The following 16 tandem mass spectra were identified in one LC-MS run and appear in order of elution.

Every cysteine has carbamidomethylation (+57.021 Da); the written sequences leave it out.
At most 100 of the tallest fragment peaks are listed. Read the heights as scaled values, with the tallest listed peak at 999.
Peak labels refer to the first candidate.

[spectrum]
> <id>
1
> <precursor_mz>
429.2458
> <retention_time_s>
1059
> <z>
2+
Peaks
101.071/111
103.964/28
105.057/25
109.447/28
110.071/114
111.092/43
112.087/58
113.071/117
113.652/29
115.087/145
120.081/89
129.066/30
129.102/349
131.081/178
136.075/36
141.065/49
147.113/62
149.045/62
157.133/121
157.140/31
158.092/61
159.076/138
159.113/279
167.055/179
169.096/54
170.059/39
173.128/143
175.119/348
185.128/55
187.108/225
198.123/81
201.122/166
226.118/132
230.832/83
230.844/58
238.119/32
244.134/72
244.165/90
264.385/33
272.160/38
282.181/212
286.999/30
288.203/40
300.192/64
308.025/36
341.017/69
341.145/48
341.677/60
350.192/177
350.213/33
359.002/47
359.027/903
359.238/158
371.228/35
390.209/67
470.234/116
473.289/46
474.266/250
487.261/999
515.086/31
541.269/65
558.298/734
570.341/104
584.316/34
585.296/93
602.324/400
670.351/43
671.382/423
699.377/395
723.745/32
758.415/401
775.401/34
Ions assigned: 175.12 is y(1), 390.21 is y(3), 487.26 is y(4), 244.13 is y(4)++, 558.30 is y(5), 671.38 is y(6), 758.42 is y(7), 187.11 is b(2), 300.19 is b(3), 371.23 is b(4), 158.09 is y(1)-NH3, 470.23 is y(4)-NH3, 541.27 is y(5)-NH3, 169.10 is b(2)-H2O, 282.18 is b(3)-H2O, 159.11 is a(2), 157.13 is int. IA-CO, 173.13 is int. SI-CO, 185.13 is int. IA, 201.12 is int. SI, 272.16 is int. SIA, 101.07 is imm Q, 112.09 is imm R-NH3
ID: VSIAPSQR - firm, 99%
Backbone bonds with an ion: 6 of 7
Organism: Homo sapiens
Likely co-fragmented peptide: GTPQDLAR (2+), giving 159.08 is b(2), 359.24 is y(3), 474.27 is y(4), 602.32 is y(5), 699.38 is y(6)

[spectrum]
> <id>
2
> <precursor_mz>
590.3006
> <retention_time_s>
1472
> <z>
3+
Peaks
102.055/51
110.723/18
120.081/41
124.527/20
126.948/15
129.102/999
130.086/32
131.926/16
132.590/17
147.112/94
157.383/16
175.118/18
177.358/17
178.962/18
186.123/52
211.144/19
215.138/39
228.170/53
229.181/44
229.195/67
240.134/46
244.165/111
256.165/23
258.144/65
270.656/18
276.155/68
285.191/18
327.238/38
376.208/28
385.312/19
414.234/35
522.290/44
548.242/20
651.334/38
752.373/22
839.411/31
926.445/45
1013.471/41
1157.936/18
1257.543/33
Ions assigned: 147.11 is y(1), 276.16 is y(2), 522.29 is y(4), 651.33 is y(5), 752.37 is y(6), 839.41 is y(7), 926.45 is y(8), 1013.47 is y(9), 1257.54 is y(11), 228.17 is b(2), 327.24 is b(3), 129.10 is y(1)-H2O, 130.09 is y(1)-NH3, 258.14 is y(2)-H2O, 211.14 is b(2)-NH3, 285.19 is int. KVG, 414.23 is int. VGKE, 102.06 is imm E, 120.08 is imm F
ID: VKVGKEDSSSTEFVEK - firm, 99%
Backbone bonds with an ion: 11 of 15
Organism: Homo sapiens

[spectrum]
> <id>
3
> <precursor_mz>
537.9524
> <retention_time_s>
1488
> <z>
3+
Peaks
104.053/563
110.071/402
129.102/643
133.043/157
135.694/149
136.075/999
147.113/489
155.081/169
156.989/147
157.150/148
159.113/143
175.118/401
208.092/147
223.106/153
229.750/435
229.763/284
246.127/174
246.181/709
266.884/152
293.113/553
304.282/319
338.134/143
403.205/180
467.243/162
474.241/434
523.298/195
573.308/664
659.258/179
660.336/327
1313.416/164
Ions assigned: 175.12 is y(1), 403.21 is y(3), 474.24 is y(4), 573.31 is y(5), 660.34 is y(6), 523.30 is b(5), 110.07 is imm H, 133.04 is imm C(cam)
ID: SGKHIGVCISVANNR - good, 90%
Backbone bonds with an ion: 6 of 14
Organism: Homo sapiens

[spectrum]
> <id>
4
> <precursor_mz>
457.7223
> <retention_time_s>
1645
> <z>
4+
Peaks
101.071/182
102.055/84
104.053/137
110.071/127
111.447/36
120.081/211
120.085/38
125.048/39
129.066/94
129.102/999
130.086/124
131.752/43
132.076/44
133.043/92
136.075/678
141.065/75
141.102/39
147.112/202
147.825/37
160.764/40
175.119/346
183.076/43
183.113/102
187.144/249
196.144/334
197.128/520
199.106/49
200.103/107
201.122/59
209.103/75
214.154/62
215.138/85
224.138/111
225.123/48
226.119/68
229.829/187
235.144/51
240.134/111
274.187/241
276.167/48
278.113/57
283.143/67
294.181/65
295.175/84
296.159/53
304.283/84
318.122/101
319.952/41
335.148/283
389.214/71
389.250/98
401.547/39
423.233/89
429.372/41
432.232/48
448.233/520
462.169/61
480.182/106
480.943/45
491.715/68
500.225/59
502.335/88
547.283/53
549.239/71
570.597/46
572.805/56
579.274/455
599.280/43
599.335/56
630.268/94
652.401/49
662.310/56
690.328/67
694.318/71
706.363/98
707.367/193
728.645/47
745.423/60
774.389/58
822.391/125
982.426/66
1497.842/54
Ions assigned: 175.12 is y(1), 335.15 is y(2), 448.23 is y(3), 579.27 is y(4), 707.37 is y(5), 822.39 is y(6), 982.43 is y(7), 491.72 is y(7)++, 630.27 is y(9)++, 694.32 is y(10)++, 318.12 is y(2)-NH3, 224.14 is b(2)-H2O, 225.12 is b(2)-NH3, 295.18 is b(3)-H2O, 296.16 is b(3)-NH3, 423.23 is b(4)-H2O, 276.17 is b(5)-H2O++, 101.07 is a(1), 214.15 is a(2), 104.05 is imm M, 133.04 is imm C(cam), 136.08 is imm Y
ID: QLAQKYNCDKMICR - firm, 99%
Backbone bonds with an ion: 9 of 13
Organism: Homo sapiens

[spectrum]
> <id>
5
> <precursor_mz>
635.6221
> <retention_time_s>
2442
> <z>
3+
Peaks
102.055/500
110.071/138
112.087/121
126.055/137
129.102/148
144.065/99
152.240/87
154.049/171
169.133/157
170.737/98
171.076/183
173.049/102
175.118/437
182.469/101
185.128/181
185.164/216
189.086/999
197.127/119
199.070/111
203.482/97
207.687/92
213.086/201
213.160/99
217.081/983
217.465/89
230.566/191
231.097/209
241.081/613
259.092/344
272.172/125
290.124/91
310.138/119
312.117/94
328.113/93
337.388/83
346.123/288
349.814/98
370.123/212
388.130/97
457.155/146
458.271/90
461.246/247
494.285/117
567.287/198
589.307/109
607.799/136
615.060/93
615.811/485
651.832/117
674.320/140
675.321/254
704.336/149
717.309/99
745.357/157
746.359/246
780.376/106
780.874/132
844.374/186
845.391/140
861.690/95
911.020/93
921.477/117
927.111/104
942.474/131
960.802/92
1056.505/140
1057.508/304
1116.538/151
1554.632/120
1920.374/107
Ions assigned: 175.12 is y(1), 494.29 is y(3), 921.48 is y(8), 461.25 is y(8)++, 567.29 is y(10)++, 615.81 is y(11)++, 780.38 is y(14)++, 217.08 is b(2), 346.12 is b(3), 1116.54 is y(10)-NH3, 199.07 is b(2)-H2O, 328.11 is b(3)-H2O, 457.16 is b(4)-H2O, 189.09 is a(2), 310.14 is int. PPD, 102.06 is imm E, 112.09 is imm R-NH3, 780.87 is y(14)++ iso1
ID: SEEEEAPPDGAVAEYRR - good, 90%
Backbone bonds with an ion: 7 of 16
Organism: Homo sapiens

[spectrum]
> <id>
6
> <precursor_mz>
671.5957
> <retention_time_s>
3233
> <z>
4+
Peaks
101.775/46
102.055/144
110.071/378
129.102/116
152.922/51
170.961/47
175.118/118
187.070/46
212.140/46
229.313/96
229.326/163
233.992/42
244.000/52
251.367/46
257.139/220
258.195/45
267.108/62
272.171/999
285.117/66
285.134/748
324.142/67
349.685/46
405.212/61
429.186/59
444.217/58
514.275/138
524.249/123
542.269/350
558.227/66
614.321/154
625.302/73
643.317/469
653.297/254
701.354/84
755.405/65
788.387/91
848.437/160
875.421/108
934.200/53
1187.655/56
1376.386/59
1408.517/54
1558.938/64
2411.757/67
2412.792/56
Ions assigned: 175.12 is y(1), 272.17 is y(2), 444.22 is y(4), 614.32 is y(6), 701.35 is y(7), 788.39 is y(8), 875.42 is y(9), 755.41 is b(14)++, 848.44 is b(16)++, 102.06 is imm E
ID: TLRQQTSSRPPASVGELSSSGLGDPR - good, 90%
Backbone bonds with an ion: 9 of 25
Organism: Homo sapiens

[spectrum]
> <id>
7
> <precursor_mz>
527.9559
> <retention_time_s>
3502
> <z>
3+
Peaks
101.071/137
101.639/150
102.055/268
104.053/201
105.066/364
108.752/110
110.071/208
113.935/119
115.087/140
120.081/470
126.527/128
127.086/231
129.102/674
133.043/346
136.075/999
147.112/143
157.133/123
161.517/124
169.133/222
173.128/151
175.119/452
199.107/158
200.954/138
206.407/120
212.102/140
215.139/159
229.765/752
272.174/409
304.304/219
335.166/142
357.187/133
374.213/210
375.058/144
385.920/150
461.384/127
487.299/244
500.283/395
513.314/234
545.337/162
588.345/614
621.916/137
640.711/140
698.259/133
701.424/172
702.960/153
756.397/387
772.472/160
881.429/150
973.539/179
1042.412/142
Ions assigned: 175.12 is y(1), 374.21 is y(3), 487.30 is y(4), 588.35 is y(5), 701.42 is y(6), 772.47 is y(7), 881.43 is b(8), 357.19 is y(3)-NH3, 127.09 is a(2), 101.07 is imm Q, 102.06 is imm E, 133.04 is imm C(cam)
ID: GPLREPCALTLAQR - good, 90%
Backbone bonds with an ion: 6 of 13
Organism: Homo sapiens

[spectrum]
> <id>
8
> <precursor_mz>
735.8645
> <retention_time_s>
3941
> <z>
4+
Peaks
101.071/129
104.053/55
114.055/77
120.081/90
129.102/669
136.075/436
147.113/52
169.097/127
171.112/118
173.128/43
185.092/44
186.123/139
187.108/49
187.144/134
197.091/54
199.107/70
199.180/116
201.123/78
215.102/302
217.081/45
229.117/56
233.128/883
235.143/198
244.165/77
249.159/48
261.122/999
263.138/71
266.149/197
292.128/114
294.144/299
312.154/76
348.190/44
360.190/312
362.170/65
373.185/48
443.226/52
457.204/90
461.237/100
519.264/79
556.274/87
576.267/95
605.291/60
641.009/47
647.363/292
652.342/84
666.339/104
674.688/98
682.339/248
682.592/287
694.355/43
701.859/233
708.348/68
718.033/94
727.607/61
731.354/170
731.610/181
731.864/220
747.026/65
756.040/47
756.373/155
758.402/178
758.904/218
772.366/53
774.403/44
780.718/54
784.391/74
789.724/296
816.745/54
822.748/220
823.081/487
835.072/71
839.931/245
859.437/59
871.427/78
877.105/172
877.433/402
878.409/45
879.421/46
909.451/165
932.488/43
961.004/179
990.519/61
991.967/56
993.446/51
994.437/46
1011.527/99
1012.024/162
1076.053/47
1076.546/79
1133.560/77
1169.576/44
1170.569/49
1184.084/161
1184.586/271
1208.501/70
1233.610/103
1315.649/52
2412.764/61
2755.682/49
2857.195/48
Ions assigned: 147.11 is y(1), 647.36 is y(5), 859.44 is y(7), 666.34 is y(11)++, 701.86 is y(12)++, 758.40 is y(13)++, 839.93 is y(14)++, 932.49 is y(16)++, 961.00 is y(17)++, 641.01 is y(17)+++, 1011.53 is y(18)++, 674.69 is y(18)+++, 1076.05 is y(19)++, 1133.56 is y(20)++, 756.04 is y(20)+++, 1184.08 is y(21)++, 789.72 is y(21)+++, 1233.61 is y(22)++, 822.75 is y(22)+++, 877.11 is y(23)+++, 909.45 is y(24)+++, 682.34 is y(24)++++, 114.06 is b(1), 215.10 is b(2), 312.15 is b(3), 129.10 is y(1)-H2O, 373.19 is y(6)-NH3++, 197.09 is b(2)-H2O, 294.14 is b(3)-H2O, 457.20 is b(4)-H2O, 556.27 is b(5)-H2O, 187.11 is a(2), 731.35 is p-H2O++++, 731.61 is p-NH3++++, 348.19 is int. YIA, 360.19 is int. PYV, 362.17 is int. TPY, 461.24 is int. TPYV, 576.27 is int. PYVTD, 101.07 is imm Q, 136.08 is imm Y, 682.59 is y(24)++++ iso1, 731.86 is p-NH3++++ iso1, 758.90 is y(13)++ iso1, 823.08 is y(22)+++ iso1, 877.43 is y(23)+++ iso1, 1012.02 is y(18)++ iso1, 1076.55 is y(19)++ iso1, 1184.59 is y(21)++ iso1
ID: [Acetyl]-ATPYVTDETGGKYIASTQRPDGTWRK - firm, 99%
Backbone bonds with an ion: 17 of 25
Organism: Homo sapiens

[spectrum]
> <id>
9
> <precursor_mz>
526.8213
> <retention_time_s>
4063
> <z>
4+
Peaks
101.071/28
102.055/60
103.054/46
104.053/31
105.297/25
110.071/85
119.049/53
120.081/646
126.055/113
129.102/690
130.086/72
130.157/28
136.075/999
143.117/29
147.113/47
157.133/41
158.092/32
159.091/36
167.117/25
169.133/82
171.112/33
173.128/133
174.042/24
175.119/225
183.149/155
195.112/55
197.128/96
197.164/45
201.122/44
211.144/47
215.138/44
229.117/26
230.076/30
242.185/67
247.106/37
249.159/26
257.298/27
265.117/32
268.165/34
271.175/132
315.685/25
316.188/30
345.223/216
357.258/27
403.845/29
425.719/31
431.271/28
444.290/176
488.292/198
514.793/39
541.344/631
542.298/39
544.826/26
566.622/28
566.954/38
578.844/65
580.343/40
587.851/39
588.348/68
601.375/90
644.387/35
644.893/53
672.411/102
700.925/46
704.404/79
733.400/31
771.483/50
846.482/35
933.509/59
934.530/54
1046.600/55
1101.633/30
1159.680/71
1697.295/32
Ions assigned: 175.12 is y(1), 345.22 is y(3), 444.29 is y(4), 541.34 is y(5), 271.18 is y(5)++, 704.40 is y(6), 242.19 is b(2), 587.85 is b(11)++, 644.39 is b(12)++, 700.93 is b(13)++, 158.09 is y(1)-NH3, 578.84 is b(11)-H2O++, 268.17 is int. PVA, 102.06 is imm E, 110.07 is imm H, 136.08 is imm Y, 644.89 is b(12)++ iso1
ID: KLPIKGAEHLSLLYPVAVR - good, 90%
Backbone bonds with an ion: 8 of 18
Organism: Homo sapiens

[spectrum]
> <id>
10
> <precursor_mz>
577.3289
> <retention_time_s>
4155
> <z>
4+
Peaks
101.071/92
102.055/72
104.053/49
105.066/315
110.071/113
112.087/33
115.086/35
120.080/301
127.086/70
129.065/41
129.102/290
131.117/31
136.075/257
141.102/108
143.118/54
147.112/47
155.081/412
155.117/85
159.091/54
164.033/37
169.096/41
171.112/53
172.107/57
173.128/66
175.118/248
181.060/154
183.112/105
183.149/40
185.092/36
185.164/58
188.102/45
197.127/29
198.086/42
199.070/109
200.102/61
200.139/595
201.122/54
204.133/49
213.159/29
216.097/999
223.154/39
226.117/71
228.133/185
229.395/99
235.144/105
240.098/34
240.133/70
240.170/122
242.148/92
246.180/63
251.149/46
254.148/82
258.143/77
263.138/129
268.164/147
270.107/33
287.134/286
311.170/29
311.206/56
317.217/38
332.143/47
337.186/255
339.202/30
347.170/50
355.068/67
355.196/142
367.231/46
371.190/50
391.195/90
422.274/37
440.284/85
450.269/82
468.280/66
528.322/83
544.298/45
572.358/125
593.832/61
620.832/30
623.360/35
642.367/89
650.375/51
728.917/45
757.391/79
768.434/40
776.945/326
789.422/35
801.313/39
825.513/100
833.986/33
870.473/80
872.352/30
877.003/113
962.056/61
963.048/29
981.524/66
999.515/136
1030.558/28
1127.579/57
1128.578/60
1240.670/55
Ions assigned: 175.12 is y(1), 572.36 is y(5), 544.30 is y(10)++, 593.83 is y(11)++, 650.38 is y(12)++, 776.95 is y(15)++, 877.00 is y(17)++, 962.06 is y(19)++, 216.10 is b(2), 287.13 is b(3), 768.43 is y(15)-NH3++, 198.09 is b(2)-H2O, 199.07 is b(2)-NH3, 270.11 is b(3)-NH3, 188.10 is a(2), 226.12 is int. APG, 240.13 is int. GIS-H2O, 242.15 is int. LAG, 254.15 is int. PGV, 258.14 is int. GIS, 268.16 is int. PGI, 339.20 is int. APGI, 355.20 is int. PGIS, 367.23 is int. LPGV, 468.28 is int. PGISL, 101.07 is imm Q, 112.09 is imm R-NH3
ID: SQAPGISLPGVLVGNKTDLAGRR - firm, 99%
Backbone bonds with an ion: 10 of 22
Organism: Homo sapiens
Likely co-fragmented peptide: NIYVLQELDNPGAKR (3+), giving 228.13 is b(2), 391.20 is b(3), 528.32 is y(5), 642.37 is y(6), 757.39 is y(7), 870.47 is y(8), 999.52 is y(9), 1127.58 is y(10)

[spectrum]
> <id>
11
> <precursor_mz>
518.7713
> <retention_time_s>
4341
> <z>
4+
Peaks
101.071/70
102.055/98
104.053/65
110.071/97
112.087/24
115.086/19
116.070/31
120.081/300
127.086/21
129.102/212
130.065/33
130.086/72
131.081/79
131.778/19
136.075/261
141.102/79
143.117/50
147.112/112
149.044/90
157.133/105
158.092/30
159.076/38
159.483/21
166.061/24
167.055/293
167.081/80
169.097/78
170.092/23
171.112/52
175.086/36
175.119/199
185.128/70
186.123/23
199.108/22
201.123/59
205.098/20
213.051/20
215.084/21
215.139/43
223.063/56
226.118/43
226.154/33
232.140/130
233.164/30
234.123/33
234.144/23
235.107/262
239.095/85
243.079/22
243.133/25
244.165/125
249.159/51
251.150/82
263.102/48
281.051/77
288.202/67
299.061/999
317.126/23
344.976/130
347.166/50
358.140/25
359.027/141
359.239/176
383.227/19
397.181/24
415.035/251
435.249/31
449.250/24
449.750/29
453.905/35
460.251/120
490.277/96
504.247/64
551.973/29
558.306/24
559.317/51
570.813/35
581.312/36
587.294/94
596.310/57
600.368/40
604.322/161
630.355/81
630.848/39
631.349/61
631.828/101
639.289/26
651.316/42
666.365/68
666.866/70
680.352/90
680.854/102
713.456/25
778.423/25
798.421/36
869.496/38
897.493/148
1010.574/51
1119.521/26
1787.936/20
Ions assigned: 175.12 is y(1), 288.20 is y(2), 359.24 is y(3), 490.28 is y(4), 604.32 is y(5), 251.15 is b(2), 798.42 is b(6), 897.49 is b(7), 449.25 is b(7)++, 1010.57 is b(8), 158.09 is y(1)-NH3, 587.29 is y(5)-NH3, 869.50 is a(7), 102.06 is imm E, 104.05 is imm M, 110.07 is imm H, 112.09 is imm R-NH3, 136.08 is imm Y
ID: IHLRDYVIEDDVNMAIR - firm, 99%
Backbone bonds with an ion: 9 of 16
Organism: Homo sapiens

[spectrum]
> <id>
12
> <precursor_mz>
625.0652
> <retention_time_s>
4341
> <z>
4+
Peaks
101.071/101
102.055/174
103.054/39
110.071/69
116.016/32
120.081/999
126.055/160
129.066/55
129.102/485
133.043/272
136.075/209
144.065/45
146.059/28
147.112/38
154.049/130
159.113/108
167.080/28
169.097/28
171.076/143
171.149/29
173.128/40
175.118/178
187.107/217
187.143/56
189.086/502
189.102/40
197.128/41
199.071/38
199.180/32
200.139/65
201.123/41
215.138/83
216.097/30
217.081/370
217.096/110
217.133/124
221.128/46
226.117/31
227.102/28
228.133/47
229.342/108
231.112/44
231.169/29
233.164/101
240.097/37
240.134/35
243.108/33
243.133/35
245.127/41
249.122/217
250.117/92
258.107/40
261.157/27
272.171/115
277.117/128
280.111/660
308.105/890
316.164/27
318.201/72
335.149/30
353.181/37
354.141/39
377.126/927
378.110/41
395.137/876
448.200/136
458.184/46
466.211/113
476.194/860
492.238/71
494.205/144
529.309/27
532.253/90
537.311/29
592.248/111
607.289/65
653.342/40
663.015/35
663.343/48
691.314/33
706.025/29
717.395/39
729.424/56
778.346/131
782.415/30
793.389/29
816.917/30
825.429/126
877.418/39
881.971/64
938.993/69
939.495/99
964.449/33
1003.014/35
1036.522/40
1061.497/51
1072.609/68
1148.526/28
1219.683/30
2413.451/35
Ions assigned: 175.12 is y(1), 653.34 is y(10)++, 717.40 is y(11)++, 825.43 is y(13)++, 881.97 is y(14)++, 938.99 is y(15)++, 1003.01 is y(16)++, 217.08 is b(2), 816.92 is y(13)-NH3++, 199.07 is b(2)-H2O, 189.09 is a(2), 101.07 is imm Q, 102.06 is imm E, 120.08 is imm F, 939.50 is y(15)++ iso1
ID: SEFEQNLSEKLSEQELQFRR - good, 90%
Backbone bonds with an ion: 8 of 19
Organism: Homo sapiens

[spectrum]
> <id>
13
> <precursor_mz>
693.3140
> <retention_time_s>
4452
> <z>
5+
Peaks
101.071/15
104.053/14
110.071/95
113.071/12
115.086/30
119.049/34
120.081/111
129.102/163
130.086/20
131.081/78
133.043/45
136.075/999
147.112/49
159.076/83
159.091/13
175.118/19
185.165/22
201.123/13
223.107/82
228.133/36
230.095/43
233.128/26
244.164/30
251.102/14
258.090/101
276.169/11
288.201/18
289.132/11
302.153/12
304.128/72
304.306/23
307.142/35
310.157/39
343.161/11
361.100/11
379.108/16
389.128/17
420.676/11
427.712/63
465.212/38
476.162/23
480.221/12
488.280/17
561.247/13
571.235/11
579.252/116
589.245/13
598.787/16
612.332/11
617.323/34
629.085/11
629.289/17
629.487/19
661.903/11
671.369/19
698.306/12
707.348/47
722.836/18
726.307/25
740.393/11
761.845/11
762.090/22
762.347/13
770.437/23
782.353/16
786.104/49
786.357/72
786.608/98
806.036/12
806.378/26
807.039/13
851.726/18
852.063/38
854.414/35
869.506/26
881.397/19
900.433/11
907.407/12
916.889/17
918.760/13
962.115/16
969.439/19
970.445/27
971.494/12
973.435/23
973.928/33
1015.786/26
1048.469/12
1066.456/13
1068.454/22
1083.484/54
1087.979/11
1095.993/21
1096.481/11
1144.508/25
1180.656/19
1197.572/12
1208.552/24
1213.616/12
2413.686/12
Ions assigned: 147.11 is y(1), 307.14 is y(2), 465.21 is y(4), 579.25 is y(5), 707.35 is y(6), 854.41 is y(7), 427.71 is y(7)++, 969.44 is y(8), 1083.48 is y(9), 598.79 is y(10)++, 1208.55 is y(21)++, 806.04 is y(21)+++, 851.73 is y(22)+++, 629.09 is y(27)^5, 159.08 is b(2), 129.10 is y(1)-H2O, 130.09 is y(1)-NH3, 289.13 is y(2)-H2O, 561.25 is y(5)-H2O, 1066.46 is y(9)-NH3, 304.13 is b(3)-H2O, 1068.45 is b(19)-H2O++, 131.08 is a(2), 201.12 is int. SL, 223.11 is int. SY-CO, 228.13 is int. IN, 230.10 is int. PC-CO, 251.10 is int. SY, 258.09 is int. PC, 276.17 is int. FK, 343.16 is int. IND, 361.10 is int. CMS-H2O, 379.11 is int. CMS, 389.13 is int. PCM, 476.16 is int. PCMS, 589.25 is int. PCMSL, 726.31 is int. PCMSLH, 101.07 is imm Q, 104.05 is imm M, 110.07 is imm H, 120.08 is imm F, 133.04 is imm C(cam), 136.08 is imm Y, 629.29 is y(27)^5 iso1, 629.49 is y(27)^5 iso2, 852.06 is y(22)+++ iso1
ID: ASYPCMSLHGGIDQYDRDSIINDFKNGTCK - good, 90%
Backbone bonds with an ion: 13 of 29
Organism: Homo sapiens

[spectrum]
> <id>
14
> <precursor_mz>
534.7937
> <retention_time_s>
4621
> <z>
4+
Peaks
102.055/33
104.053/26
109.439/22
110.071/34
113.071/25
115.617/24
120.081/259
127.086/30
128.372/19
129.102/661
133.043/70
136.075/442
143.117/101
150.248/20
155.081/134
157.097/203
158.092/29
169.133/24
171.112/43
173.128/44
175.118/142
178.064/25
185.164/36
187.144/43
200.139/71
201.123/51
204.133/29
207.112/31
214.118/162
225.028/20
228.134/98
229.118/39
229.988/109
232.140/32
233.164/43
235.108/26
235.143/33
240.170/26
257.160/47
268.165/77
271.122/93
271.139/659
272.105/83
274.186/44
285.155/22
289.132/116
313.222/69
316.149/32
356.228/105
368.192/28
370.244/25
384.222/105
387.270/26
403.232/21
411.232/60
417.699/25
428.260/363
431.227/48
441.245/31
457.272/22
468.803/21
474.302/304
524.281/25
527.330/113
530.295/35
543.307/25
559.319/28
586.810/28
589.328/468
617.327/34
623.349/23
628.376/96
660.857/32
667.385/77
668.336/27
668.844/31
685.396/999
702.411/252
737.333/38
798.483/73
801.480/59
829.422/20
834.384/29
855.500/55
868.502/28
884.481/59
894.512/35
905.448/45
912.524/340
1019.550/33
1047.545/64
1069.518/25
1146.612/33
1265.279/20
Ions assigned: 175.12 is y(1), 274.19 is y(2), 387.27 is y(3), 474.30 is y(4), 589.33 is y(5), 702.41 is y(6), 801.48 is y(7), 289.13 is b(2), 905.45 is b(7), 586.81 is b(10)++, 668.34 is b(11)++, 158.09 is y(1)-NH3, 257.16 is y(2)-NH3, 370.24 is y(3)-NH3, 457.27 is y(4)-NH3, 559.32 is y(10)-NH3++, 271.12 is b(2)-H2O, 272.11 is b(2)-NH3, 133.04 is a(1), 268.17 is int. PGL, 316.15 is int. IDS, 431.23 is int. PGLY, 530.30 is int. PGLYV, 617.33 is int. PEYKV, 102.06 is imm E, 136.08 is imm Y, 668.84 is b(11)++ iso1
ID: CKPEYKVPGLYVIDSIVR - good, 95%
Backbone bonds with an ion: 10 of 17

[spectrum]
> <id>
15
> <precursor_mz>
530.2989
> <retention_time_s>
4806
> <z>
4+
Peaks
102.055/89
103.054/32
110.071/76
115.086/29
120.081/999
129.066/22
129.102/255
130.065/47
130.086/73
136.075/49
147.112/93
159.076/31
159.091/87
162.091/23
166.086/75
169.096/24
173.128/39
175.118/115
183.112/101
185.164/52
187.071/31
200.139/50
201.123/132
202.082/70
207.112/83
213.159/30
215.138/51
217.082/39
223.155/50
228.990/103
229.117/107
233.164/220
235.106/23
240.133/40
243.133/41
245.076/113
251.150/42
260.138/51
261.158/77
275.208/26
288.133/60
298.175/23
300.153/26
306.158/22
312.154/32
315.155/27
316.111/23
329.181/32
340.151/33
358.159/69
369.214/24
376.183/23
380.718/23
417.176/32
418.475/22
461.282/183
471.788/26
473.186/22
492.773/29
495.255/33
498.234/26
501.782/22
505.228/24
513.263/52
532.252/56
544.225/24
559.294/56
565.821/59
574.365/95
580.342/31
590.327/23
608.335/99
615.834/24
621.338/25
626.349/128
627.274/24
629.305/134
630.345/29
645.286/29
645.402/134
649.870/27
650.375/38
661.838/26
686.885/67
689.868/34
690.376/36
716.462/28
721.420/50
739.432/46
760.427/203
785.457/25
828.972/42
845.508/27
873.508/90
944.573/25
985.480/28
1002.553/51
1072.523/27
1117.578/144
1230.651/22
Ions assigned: 147.11 is y(1), 760.43 is y(7), 380.72 is y(7)++, 565.82 is y(10)++, 213.16 is b(2), 873.51 is b(8), 1230.65 is b(11), 615.83 is b(11)++, 828.97 is b(15)++, 129.10 is y(1)-H2O, 130.09 is y(1)-NH3, 185.16 is a(2), 329.18 is int. EKA, 340.15 is int. DIE-H2O, 358.16 is int. DIE, 102.06 is imm E, 120.08 is imm F
ID: VLISFKANDIEKAVQSLDK - good, 90%
Backbone bonds with an ion: 7 of 18
Organism: Homo sapiens

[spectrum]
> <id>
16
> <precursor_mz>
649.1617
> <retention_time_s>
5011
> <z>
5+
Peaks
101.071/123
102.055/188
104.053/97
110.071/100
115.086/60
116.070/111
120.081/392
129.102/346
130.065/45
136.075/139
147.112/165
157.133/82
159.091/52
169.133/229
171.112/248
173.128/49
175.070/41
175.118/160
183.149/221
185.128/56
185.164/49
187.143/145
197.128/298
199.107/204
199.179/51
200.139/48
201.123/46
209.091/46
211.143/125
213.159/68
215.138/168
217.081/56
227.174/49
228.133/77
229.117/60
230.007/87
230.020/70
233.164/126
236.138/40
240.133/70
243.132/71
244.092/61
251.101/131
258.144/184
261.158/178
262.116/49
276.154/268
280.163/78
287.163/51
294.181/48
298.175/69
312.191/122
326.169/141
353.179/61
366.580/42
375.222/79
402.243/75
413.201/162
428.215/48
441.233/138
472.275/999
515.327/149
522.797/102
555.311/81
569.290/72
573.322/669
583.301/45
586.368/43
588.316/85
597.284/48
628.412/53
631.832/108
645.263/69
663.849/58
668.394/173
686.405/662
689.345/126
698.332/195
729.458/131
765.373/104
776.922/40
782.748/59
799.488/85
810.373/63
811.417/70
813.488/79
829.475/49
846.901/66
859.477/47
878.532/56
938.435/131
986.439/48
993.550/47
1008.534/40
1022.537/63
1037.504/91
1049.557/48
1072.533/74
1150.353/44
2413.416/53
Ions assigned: 147.11 is y(1), 276.15 is y(2), 375.22 is y(3), 472.28 is y(4), 573.32 is y(5), 287.16 is y(5)++, 686.41 is y(6), 799.49 is y(7), 199.11 is b(2), 312.19 is b(3), 441.23 is b(4), 569.29 is b(5), 698.33 is b(6), 811.42 is b(7), 1072.53 is b(9), 782.75 is b(20)+++, 129.10 is y(1)-H2O, 258.14 is y(2)-H2O, 555.31 is y(5)-H2O, 668.39 is y(6)-H2O, 878.53 is y(8)-H2O, 993.55 is y(9)-H2O, 294.18 is b(3)-H2O, 171.11 is a(2), 169.13 is int. PV-CO, 173.13 is int. VT-CO, 183.15 is int. PL-CO, 187.14 is int. LT-CO, 197.13 is int. PV, 199.18 is int. LL-CO, 200.14 is int. NL-CO, 201.12 is int. VT, 211.14 is int. PL, 215.14 is int. LT, 217.08 is int. TD, 227.17 is int. LL, 228.13 is int. NL, 229.12 is int. VE, 233.16 is int. IF-CO, 243.13 is int. LE, 261.16 is int. IF, 262.12 is int. FN, 280.16 is int. PVT-H2O, 298.18 is int. PVT, 326.17 is int. DPL, 413.20 is int. PVTD, 597.28 is int. PLEQE, 101.07 is imm Q, 102.06 is imm E, 110.07 is imm H, 120.08 is imm F
ID: TPLEQEIFNLLHKNKQPVTDPLLTPVEK - firm, 99%
Backbone bonds with an ion: 15 of 27
Organism: Homo sapiens

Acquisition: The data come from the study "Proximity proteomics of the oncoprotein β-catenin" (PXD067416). Organism: Homo sapiens. Experimental condition: strain: HEK293T; material: cells, streptavidin pull-down of biotinylated proteins; treatment: biotin; dose: 500 µM biotin; time: 3 h biotin labelling; medium: DMEM with 10% fetal bovine serum. Cleavage enzyme: trypsin. Instrument and fragmentation method: LTQ Orbitrap Velos, HCD.